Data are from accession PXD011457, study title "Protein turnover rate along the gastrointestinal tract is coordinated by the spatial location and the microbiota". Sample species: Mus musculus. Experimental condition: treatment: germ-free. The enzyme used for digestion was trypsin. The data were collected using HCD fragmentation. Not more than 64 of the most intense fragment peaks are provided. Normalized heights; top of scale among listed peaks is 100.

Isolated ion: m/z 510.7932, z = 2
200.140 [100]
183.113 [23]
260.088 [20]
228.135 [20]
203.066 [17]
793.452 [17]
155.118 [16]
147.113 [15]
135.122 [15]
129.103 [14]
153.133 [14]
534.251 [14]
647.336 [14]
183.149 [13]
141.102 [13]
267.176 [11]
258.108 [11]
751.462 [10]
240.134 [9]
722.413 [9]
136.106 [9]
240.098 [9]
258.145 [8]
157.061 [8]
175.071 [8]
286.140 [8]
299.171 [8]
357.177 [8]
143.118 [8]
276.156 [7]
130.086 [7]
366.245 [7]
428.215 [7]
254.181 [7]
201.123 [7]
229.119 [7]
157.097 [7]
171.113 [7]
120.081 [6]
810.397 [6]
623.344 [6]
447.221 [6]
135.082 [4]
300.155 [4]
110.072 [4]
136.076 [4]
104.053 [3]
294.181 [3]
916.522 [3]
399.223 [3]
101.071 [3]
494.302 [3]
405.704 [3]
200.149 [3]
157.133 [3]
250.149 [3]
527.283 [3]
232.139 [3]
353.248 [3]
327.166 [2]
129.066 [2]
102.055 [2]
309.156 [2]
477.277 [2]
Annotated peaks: {"101.071": "imm. Q", "102.055": "imm. E", "135.122": "y1-H2O+", "136.106": "y1-NH3+", "153.133": "y1+", "200.140": "a2+", "228.135": "b2+", "250.149": "y2-NH3+", "267.176": "y2+", "299.171": "b3+", "300.155": "internal AVE", "357.177": "internal VEQ", "366.245": "y3+", "428.215": "internal AVEQ", "477.277": "y4-NH3+", "494.302": "y4+", "527.283": "b5+", "623.344": "y5+", "722.413": "y6+", "793.452": "y7+"}
Proposed peptides:
1) NIAVEQVNK(+6) [high]
Modifications: a heavy SILAC label on K9
Molecular formula: C37[13C]6H75N13O15
Calculated monoisotopic mass: 1019.5707 Da
Precursor error: +1.1 ppm
Share of listed intensity explained: 42%
Cleavages seen: 7 of 8
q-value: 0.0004
Organism: Mus musculus
Order taken from the database: N1-I2